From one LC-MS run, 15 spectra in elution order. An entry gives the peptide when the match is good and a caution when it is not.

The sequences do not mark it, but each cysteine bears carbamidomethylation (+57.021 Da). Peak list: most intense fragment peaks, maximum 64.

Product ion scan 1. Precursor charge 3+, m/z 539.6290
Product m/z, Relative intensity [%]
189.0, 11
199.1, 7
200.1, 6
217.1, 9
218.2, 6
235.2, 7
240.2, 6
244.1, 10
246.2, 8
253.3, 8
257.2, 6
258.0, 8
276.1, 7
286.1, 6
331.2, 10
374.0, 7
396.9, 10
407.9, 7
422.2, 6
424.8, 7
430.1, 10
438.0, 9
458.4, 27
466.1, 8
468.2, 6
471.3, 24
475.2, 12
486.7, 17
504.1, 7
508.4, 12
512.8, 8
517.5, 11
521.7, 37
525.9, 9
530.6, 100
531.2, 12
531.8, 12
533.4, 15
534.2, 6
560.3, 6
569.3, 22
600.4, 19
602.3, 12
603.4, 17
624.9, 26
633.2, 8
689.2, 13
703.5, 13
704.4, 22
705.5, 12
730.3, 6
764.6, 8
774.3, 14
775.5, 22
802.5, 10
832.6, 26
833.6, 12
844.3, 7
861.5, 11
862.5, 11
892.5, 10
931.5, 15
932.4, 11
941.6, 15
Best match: GAAMVTAVASRVQAQR via the M+1 peak - leaning, 70%
What each peak is: 286.1 y(2)-NH3; 331.2 b(4); 430.1 b(5) or b(10)++; 458.4 y(8)++; 531.2 b(6); 533.4 precursor-H2O+++; 602.3 b(7); 844.3 y(7)

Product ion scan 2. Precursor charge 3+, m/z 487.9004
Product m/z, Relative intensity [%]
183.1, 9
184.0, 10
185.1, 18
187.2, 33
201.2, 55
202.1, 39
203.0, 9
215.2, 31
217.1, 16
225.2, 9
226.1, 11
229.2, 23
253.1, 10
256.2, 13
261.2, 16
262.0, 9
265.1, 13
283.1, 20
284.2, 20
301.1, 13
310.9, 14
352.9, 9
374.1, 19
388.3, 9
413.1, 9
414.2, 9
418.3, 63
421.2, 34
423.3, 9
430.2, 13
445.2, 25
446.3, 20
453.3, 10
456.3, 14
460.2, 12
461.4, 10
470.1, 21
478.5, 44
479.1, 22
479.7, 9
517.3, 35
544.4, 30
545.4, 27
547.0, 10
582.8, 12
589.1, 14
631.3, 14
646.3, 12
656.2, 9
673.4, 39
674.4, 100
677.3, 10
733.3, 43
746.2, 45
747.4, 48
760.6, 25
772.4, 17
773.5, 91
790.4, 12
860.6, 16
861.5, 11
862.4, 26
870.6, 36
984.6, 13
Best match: NSLSSNSGNKN[Deamidated]GGPK - fairly confident, 85%; else NSLSSNSGN[Deamidated]KNGGPK - doubtful, 10%
What each peak is, taking the likeliest candidate: 185.1 b(2)-NH3; 226.1 y(2)-H2O; 283.1 y(3)-H2O; 301.1 y(3); 421.2 y(13)+++ or y(9)-H2O++; 430.2 y(9)++; 456.3 y(5)-NH3; 631.3 y(13)++; 674.4 y(14)++; 747.4 b(8); 772.4 y(8)

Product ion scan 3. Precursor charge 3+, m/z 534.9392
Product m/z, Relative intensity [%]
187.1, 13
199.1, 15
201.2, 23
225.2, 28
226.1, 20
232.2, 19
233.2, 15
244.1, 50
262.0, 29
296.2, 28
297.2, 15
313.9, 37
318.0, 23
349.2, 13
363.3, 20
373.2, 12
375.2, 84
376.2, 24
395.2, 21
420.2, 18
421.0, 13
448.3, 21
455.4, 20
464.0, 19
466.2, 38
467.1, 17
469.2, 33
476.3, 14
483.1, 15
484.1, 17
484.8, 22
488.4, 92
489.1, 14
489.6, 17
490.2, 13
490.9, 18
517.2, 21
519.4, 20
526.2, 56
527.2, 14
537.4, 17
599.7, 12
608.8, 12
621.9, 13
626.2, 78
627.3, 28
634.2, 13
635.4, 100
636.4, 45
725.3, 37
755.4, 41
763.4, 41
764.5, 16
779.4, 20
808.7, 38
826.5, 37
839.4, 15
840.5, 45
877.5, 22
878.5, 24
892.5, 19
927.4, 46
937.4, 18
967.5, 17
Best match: SHAVACVN[Deamidated]QFIISR - leaning, 70%; else SHAVACVNQ[Deamidated]FIISR - doubtful, 20%
What each peak is, taking the likeliest candidate: 225.2 b(2); 262.0 y(2); 296.2 b(3); 313.9 b(6)++; 363.3 b(7)++; 375.2 y(3); 376.2 y(3) iso1; 395.2 b(4); 466.2 b(5); 484.8 b(9)++; 488.4 y(4); 626.2 b(6); 627.3 b(6) iso1; 635.4 y(5); 636.4 y(5) iso1; 725.3 b(7); 763.4 y(6); 764.5 y(6) iso1; 878.5 y(7)

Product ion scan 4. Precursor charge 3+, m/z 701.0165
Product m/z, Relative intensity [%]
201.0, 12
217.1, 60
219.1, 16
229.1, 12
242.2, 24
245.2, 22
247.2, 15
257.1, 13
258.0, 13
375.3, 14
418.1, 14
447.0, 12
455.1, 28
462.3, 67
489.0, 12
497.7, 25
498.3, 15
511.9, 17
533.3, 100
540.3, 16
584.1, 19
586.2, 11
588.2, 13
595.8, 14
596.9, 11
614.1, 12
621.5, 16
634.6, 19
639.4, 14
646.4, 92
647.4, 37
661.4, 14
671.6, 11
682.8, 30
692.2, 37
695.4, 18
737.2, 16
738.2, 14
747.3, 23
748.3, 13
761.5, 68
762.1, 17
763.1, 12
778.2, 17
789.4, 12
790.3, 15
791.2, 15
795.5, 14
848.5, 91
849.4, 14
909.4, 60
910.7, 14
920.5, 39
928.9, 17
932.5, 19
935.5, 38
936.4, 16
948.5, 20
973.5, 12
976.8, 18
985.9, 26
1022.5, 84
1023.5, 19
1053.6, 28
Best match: MLQEHVGNLGSSSDLASTVR - confident, 99%
What each peak is: 217.1 a(2); 245.2 b(2); 375.3 y(3); 462.3 y(4); 511.9 y(10)++ or b(9)++; 533.3 y(5); 540.3 y(11)++ or b(10)++; 584.1 b(11)++; 639.4 b(5); 646.4 y(6); 647.4 y(6) iso1; 761.5 y(7); 795.5 b(7); 848.5 y(8); 849.4 y(8) iso1; 909.4 b(8); 928.9 y(18)++; 935.5 y(9); 936.4 y(9) iso1; 1022.5 y(10) or b(9)

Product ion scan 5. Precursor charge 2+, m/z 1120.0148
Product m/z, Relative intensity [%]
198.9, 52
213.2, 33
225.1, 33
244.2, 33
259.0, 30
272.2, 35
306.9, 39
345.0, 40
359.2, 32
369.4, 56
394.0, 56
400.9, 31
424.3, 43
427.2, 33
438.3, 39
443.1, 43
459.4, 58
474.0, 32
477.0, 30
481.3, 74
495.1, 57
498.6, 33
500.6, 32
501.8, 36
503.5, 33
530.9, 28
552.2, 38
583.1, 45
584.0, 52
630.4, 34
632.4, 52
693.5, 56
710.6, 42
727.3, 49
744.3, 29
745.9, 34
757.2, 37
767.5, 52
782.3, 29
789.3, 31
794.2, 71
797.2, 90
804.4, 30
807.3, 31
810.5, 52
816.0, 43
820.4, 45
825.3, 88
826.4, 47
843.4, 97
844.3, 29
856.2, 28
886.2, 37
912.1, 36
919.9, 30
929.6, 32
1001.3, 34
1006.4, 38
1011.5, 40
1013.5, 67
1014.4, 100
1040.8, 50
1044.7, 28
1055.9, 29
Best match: EGADTGVNVVSPVTDSSAASSCK via the M+1 peak - confident, 99%
What each peak is: 394.0 y(3); 474.0 b(5); 481.3 y(4); 552.2 y(5); 630.4 b(7); 744.3 b(8); 843.4 b(9); 844.3 b(9) iso1; 1013.5 y(10)

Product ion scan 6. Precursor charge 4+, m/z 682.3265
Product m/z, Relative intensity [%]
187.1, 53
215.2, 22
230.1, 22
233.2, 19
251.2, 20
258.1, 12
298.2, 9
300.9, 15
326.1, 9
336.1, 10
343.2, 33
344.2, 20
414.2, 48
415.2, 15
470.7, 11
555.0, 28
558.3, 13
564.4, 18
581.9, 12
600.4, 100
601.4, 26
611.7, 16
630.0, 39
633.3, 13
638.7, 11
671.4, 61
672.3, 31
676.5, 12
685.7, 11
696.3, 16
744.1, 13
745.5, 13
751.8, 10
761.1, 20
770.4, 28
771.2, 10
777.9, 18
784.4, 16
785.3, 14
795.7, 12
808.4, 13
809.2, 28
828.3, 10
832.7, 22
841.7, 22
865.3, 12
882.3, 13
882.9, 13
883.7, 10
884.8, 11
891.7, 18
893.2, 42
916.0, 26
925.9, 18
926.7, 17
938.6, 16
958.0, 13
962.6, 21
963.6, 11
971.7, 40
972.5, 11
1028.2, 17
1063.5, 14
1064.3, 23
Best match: LHQ[Deamidated]EYVPSAHLSGTCTCLAWAPAR - fairly confident, 90%
What each peak is: 251.2 b(2); 343.2 y(3); 414.2 y(4); 415.2 y(4) iso1; 600.4 y(5); 601.4 y(5) iso1; 671.4 y(6); 784.4 y(7); 841.7 b(15)++; 882.9 b(16)-H2O++; 971.7 b(17)++; 1028.2 y(19)++; 1064.3 b(19)++

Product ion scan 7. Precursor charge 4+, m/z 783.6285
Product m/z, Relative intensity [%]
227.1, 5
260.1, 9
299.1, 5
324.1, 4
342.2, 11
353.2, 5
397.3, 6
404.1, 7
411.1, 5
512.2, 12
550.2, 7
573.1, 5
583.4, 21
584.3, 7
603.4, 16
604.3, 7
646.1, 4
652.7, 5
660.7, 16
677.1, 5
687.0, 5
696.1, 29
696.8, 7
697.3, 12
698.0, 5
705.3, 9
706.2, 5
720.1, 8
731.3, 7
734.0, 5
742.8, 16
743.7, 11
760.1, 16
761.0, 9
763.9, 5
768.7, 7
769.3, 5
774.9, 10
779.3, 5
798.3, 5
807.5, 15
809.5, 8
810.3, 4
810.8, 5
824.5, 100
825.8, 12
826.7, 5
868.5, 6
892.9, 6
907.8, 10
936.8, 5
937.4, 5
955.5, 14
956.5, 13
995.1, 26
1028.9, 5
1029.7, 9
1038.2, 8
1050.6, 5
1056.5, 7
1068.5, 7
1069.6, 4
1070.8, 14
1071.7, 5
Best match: YYQHLYSIHLAEQPEDSTMQLADHIK via the M+1 peak - fairly confident, 85%
What each peak is: 260.1 y(2); 299.1 a(2); 353.2 b(5)++; 397.3 y(3); 512.2 y(4); 583.4 y(5); 584.3 y(5) iso1; 603.4 b(9)++; 705.3 b(5); 706.2 b(5) iso1; 742.8 y(13)++; 760.1 b(12)++; 809.5 y(21)+++; 824.5 y(7); 868.5 b(6); 955.5 y(8); 1050.6 b(8)-H2O; 1056.5 y(9); 1068.5 b(8); 1069.6 b(8) iso1

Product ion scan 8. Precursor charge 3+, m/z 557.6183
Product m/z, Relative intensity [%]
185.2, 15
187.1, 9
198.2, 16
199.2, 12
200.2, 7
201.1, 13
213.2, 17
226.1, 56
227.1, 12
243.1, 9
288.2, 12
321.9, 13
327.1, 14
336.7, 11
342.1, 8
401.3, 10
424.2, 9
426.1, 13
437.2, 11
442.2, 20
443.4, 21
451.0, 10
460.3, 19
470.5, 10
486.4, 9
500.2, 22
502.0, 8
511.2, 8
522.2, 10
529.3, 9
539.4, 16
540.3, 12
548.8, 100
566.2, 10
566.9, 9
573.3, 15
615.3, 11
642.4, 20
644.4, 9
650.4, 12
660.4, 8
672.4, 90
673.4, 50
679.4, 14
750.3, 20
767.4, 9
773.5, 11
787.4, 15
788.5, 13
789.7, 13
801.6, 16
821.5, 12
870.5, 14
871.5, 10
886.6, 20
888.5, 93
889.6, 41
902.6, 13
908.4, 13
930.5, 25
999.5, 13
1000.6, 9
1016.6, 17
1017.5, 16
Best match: QANKADAAQTVAEQ[Deamidated]PK - fairly confident, 95%
What each peak is: 226.1 y(2)-H2O; 424.2 b(4)-H2O; 442.2 b(4); 500.2 b(10)++; 522.2 y(10)++; 573.3 y(5); 615.3 y(12)++; 672.4 y(6); 673.4 y(6) iso1; 679.4 y(13)++; 773.5 y(7); 999.5 b(10); 1000.6 b(10) iso1

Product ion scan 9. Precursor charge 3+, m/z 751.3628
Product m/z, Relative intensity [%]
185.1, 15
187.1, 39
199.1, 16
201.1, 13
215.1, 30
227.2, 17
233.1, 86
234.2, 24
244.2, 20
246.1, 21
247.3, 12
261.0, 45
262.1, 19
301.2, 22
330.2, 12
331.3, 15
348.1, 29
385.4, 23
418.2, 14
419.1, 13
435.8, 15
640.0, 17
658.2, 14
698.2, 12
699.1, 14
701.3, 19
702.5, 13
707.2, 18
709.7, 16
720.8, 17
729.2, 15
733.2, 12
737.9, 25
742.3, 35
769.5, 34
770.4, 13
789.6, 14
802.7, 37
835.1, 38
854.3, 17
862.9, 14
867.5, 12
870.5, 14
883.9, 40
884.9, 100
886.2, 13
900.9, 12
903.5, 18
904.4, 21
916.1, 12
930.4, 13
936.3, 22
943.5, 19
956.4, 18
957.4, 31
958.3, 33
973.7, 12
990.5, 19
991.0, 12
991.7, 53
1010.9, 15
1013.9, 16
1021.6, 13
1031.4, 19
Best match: SGGVILN[Deamidated]GEGTDTNTQDFLANK - doubtful, 35%; else SGGVILNGEGTDTN[Deamidated]TQDFLANK - doubtful, 5%
What each peak is, taking the likeliest candidate: 261.0 y(2); 301.2 b(4); 418.2 y(7)++; 699.1 b(8); 707.2 y(6); 835.1 y(7); 904.4 b(18)++; 936.3 y(8)

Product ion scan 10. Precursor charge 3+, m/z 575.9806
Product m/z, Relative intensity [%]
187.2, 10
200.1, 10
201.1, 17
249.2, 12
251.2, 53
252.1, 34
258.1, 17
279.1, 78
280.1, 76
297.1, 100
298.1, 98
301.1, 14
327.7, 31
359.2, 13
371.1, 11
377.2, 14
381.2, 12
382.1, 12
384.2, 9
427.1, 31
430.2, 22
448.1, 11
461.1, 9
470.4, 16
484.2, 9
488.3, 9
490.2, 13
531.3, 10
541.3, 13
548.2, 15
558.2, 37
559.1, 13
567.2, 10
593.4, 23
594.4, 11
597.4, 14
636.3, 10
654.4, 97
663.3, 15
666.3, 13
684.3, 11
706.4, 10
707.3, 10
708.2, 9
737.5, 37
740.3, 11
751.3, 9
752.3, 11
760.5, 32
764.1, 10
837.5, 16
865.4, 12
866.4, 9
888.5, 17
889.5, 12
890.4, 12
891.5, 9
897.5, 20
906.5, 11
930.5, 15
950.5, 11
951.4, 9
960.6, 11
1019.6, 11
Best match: unidentified

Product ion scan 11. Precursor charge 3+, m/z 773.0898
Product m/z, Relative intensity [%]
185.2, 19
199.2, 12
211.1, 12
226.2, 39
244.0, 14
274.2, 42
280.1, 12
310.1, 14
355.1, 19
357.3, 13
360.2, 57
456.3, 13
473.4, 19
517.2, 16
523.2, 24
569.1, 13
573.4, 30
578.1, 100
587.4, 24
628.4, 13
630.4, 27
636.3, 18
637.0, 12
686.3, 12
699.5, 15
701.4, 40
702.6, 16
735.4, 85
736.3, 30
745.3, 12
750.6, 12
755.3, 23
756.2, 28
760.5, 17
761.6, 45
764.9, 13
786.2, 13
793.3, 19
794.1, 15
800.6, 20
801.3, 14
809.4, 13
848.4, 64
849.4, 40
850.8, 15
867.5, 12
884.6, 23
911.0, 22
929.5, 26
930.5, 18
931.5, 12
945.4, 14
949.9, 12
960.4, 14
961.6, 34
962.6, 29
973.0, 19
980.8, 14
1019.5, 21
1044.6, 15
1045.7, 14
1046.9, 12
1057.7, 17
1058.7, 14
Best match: no confident match

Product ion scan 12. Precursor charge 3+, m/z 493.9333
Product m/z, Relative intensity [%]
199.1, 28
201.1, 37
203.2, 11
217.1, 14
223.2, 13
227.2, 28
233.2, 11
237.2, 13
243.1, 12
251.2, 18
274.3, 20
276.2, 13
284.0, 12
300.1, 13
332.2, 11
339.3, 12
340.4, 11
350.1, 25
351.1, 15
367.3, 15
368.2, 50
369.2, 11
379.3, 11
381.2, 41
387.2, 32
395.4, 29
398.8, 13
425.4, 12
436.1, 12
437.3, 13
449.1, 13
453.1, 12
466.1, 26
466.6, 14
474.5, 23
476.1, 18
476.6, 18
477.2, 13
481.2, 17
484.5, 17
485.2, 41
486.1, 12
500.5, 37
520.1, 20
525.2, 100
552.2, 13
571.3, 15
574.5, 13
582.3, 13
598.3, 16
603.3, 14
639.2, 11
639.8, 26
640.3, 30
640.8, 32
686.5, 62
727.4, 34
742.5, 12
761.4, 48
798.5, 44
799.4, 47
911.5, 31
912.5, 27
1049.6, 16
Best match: SLMVHIAEIYFR via the M+1 peak - confident, 99%
What each peak is: 201.1 b(2); 243.1 y(3)++; 332.2 b(3); 485.2 y(3); 486.1 y(3) iso1; 525.2 y(8)++; 574.5 y(9)++; 598.3 y(4); 640.3 y(10)++; 727.4 y(5); 798.5 y(6); 911.5 y(7)

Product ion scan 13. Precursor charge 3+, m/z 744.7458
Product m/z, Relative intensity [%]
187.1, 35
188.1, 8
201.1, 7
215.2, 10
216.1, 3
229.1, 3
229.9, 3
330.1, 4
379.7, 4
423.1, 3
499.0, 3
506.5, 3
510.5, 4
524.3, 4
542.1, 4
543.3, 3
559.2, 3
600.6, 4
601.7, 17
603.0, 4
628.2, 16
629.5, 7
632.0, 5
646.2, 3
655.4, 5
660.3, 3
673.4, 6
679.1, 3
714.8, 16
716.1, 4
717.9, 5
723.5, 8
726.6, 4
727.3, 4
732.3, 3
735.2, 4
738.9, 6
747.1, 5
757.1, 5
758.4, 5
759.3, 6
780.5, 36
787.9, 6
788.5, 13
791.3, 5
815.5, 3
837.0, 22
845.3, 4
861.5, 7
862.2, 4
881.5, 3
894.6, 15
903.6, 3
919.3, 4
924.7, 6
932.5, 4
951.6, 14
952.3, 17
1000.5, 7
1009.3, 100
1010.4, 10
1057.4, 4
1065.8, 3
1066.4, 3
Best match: TIKEELATRLNSSQTADLLK via the M+1 peak - confident, 99%
What each peak is: 187.1 a(2) or y(3)++; 215.2 b(2); 601.7 b(5); 679.1 b(12)++; 714.8 b(6); 788.5 y(7); 837.0 b(15)++; 1009.3 y(18)++; 1065.8 y(19)++

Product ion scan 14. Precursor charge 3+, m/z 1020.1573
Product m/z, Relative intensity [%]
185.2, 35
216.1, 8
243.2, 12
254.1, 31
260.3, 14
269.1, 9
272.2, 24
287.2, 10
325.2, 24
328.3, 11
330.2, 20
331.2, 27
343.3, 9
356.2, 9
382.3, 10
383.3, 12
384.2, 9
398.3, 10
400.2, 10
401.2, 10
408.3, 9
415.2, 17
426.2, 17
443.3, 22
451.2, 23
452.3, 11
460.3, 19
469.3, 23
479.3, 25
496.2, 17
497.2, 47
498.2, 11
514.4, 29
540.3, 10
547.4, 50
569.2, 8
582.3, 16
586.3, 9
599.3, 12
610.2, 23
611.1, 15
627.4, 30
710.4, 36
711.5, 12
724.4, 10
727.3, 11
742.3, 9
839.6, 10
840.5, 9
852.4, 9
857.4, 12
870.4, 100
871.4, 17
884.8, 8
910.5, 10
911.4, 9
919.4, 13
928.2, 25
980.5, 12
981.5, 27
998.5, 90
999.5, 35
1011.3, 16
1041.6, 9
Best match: EAAVGAPDGVDQGGVGPLEDETPMDAYLRK via the M+1 peak - doubtful, 25%
What each peak is: 254.1 b(3)-H2O; 272.2 b(3); 398.3 y(3)-H2O; 497.2 y(8)++

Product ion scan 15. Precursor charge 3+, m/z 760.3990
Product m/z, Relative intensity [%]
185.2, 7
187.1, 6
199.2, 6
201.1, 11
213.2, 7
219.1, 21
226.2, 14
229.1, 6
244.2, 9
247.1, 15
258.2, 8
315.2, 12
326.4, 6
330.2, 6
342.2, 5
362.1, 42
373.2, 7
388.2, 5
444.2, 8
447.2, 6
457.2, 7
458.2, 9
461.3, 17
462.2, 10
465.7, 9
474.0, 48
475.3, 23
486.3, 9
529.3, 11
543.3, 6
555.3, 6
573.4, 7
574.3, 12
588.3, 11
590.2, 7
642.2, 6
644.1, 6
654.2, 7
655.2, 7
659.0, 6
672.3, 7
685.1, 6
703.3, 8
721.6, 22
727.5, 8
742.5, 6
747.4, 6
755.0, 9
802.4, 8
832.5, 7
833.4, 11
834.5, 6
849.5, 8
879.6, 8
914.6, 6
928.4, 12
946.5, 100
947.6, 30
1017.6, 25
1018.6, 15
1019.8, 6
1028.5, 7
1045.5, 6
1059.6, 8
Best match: VSGERGSPVFPGGVFFALSGRR - doubtful, 35%; else DKVDETGNSLKVIHEQVNPR via the M+1 peak - doubtful, 20%
What each peak is, taking the likeliest candidate: 187.1 b(2); 226.2 b(3)-H2O; 244.2 b(3); 373.2 b(4); 388.2 y(3); 457.2 y(4)-H2O; 458.2 y(4)-NH3; 475.3 y(4); 529.3 b(5); 555.3 y(10)++; 588.3 y(5); 727.5 y(21)+++; 946.5 b(19)++

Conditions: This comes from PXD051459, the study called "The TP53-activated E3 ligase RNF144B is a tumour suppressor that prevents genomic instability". Sample organism: Mus musculus. The study asks which proteins the TP53 target E3 ubiquitin ligase RNF144B controls during suppression of transformation. Oncogene-expressing (E1A and HRas G12V) mouse embryonic fibroblasts carrying a control shRNA against Renilla luciferase or an shRNA against Rnf144b were compared by label-free steady-state proteomics in three biological replicates each. Recorded for this sample: material: oncogene-expressing (E1A, HRas G12V) mouse embryonic fibroblasts; genotype: control shRNA (Renilla); medium: DMEM with 10% FBS. Protease for the digest: trypsin. MS2 spectra: HCD, acquired on Orbitrap Eclipse. Fragment masses are of low resolution, good to about 0.5 m/z.